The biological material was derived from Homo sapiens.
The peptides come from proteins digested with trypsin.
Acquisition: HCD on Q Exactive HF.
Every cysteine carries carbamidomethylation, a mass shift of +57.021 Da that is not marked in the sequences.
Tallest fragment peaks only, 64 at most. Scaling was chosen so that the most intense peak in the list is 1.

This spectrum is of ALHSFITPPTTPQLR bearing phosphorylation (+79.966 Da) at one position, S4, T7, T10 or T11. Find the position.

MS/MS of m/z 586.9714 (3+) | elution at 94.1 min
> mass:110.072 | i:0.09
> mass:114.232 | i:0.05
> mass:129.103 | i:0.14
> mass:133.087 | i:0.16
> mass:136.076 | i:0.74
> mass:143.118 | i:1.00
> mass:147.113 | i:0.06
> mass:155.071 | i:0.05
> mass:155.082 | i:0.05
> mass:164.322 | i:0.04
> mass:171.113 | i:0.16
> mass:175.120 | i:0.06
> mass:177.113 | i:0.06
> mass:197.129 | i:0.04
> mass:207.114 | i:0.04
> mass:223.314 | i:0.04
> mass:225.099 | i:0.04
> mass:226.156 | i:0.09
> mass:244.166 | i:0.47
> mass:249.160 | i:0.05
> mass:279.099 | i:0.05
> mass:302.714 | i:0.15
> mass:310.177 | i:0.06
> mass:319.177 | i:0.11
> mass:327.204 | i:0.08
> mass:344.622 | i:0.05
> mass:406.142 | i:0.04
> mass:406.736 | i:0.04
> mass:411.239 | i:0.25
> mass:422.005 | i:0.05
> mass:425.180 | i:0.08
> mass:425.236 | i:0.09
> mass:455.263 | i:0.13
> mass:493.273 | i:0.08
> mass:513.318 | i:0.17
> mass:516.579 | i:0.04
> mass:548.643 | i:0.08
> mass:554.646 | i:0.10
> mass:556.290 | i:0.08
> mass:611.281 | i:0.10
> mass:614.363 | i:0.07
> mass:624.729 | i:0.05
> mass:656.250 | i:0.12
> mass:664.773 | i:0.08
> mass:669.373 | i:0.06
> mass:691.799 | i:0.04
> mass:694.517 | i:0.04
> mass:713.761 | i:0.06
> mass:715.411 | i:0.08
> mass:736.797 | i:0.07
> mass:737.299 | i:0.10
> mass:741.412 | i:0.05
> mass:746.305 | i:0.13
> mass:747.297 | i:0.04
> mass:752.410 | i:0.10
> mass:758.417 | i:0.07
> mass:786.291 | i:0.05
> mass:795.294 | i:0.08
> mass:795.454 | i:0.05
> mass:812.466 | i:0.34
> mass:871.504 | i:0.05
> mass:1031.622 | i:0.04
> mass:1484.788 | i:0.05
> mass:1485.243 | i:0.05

The modification is located at T7, i.e. ALHSFIT(+79.97)PPTTPQLR. On the basis of b_5 at 556.290 and b_6 at 669.373, the site that fits is T7, not S4. Checked against y_8(2+) at 455.263, y_6 at 715.411 and y_7 at 812.466: T7 fits, no fit for T10. Checked against y_8(2+) at 455.263, y_6 at 715.411 and y_7 at 812.466: T7 fits, no fit for T11.

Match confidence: confident, 99%
Ion assignments:
812.466 y_7
513.318 y_4
455.263 y_8(2+)
752.410 b_7-H3PO4
110.072 immonium H
425.236 b_8-H3PO4(2+)
556.290 b_5
715.411 y_6
614.363 y_5
175.120 y_1
669.373 b_6
795.454 y_14-H3PO4(2+)
406.736 y_7(2+)